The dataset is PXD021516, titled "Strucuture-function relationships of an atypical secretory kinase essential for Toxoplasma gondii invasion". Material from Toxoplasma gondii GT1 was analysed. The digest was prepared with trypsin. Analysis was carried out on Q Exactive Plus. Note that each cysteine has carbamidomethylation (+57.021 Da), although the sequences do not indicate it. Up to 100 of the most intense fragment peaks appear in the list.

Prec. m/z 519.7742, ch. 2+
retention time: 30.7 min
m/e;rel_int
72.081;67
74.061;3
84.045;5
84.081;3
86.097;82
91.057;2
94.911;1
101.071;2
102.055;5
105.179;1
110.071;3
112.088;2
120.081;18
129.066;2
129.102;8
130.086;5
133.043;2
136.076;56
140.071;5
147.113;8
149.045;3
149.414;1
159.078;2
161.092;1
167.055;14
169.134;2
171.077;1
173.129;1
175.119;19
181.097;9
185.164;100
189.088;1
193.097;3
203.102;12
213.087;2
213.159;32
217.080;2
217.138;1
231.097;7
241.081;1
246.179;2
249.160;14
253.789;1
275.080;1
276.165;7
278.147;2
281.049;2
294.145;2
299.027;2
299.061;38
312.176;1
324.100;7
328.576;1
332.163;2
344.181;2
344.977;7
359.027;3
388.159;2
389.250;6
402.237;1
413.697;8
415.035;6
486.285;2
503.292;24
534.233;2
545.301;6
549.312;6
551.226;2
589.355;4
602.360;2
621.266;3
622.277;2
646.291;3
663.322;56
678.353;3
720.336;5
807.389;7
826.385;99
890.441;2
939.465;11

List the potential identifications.
1. VLYCNLTR (high)

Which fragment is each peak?
m/z 185.164: a2
m/z 826.385: y6
m/z 86.097: immonium L/I
m/z 72.081: immonium V
m/z 136.076: immonium Y
m/z 663.322: y5
m/z 213.159: b2
m/z 503.292: y4
m/z 175.119: y1
m/z 939.465: y7
m/z 413.697: y6 2+
m/z 324.100: internal YC
m/z 276.165: y2
m/z 389.250: y3
m/z 74.061: immonium T
m/z 646.291: y5-NH3
m/z 332.163: y5 2+
m/z 133.043: immonium C(cam)
m/z 551.226: internal LYCN
m/z 112.088: immonium R-NH3
m/z 275.080: internal CN

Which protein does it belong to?
tRNA binding domain-containing protein (TGGT1_223140, S7UK62), residues 177 to 184.